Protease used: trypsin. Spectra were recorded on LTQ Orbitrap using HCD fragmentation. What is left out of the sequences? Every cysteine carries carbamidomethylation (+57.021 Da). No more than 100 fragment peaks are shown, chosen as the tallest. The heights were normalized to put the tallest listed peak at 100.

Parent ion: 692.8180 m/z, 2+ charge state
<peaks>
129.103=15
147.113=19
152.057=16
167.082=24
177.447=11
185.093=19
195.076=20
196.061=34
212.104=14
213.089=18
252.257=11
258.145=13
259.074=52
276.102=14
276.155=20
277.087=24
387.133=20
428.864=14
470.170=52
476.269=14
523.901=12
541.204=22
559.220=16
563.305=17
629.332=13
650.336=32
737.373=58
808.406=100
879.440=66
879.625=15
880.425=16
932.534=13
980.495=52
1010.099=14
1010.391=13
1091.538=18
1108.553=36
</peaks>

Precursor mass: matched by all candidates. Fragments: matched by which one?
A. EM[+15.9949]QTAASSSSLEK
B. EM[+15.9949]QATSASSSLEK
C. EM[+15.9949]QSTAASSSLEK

Result: A, EM[+15.9949]QTAASSSSLEK. Series b and y, matched ions: 11 for A, 9 for B and 8 for C.

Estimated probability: 0.99
Fragment matches: 129.103: y1-H2O; 147.113: y1; 213.089: b2-CH4SO; 258.145: y2-H2O; 259.074: b2-H2O; 276.102: int(M[+15.9949]Q); 276.155: y2; 277.087: b2; 387.133: b3-H2O; 476.269: y4; 559.220: b5-H2O; 563.305: y5; 650.336: y6; 737.373: y7; 808.406: y8; 879.440: y9; 980.495: y10; 1091.538: y11-NH3; 1108.553: y11